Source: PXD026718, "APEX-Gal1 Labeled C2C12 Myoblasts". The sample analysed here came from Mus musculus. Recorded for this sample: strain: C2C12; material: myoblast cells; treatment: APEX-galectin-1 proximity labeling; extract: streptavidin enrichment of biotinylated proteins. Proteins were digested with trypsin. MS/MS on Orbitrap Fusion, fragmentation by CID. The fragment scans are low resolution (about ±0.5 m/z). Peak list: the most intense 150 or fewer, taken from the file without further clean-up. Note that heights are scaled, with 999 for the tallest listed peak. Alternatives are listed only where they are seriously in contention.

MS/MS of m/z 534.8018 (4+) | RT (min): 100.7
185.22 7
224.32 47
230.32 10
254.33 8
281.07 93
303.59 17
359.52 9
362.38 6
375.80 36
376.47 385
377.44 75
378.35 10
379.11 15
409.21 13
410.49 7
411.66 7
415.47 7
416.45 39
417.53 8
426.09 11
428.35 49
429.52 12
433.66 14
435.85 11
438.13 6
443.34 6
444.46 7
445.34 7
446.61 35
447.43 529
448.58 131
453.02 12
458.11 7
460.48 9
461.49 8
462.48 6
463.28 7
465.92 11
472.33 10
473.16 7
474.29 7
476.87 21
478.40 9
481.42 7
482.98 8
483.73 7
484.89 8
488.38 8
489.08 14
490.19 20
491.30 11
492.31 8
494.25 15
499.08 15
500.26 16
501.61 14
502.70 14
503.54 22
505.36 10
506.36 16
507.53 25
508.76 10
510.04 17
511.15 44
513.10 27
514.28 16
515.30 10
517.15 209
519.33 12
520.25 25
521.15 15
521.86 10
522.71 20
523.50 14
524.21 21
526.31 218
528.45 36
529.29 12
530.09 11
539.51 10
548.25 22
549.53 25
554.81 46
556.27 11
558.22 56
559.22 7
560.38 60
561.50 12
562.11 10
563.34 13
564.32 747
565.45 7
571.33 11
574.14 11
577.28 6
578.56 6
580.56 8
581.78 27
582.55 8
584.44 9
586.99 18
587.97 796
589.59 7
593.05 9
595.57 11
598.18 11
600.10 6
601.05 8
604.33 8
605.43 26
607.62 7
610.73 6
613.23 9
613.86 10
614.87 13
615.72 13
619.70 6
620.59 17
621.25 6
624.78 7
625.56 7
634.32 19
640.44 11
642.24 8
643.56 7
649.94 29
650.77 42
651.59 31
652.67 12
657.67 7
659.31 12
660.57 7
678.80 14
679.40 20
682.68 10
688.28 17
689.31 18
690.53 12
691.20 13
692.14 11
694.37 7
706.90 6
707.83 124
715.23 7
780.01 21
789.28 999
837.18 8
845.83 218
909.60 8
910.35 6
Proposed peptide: K[+229.1629]GDLLNAHYDGYLAK[+229.1629] (leaning, 80%) / [+229.1629]-KGDLLNAHYDGYLAK[+229.1629] (doubtful, 10%)
The peaks do not settle the modification site.
Source protein: Peptidyl-prolyl cis-trans isomerase FKBP7 (Fkbp7, O54998) | Taxon: Mus musculus | Neutral mass: 2135.178 Da
Assigned peaks (top candidate): 789.28 b12(2+), 587.97 b14(3+), 564.32 b13(3+), 447.43 y2, 376.47 y1, 526.31 b12(3+), 845.83 b13(2+), 448.58 y2+i, 707.83 b11(2+), 281.07 y3(2+), 377.44 y1+i, 560.38 y3, 224.32 y2(2+), 561.50 y3+i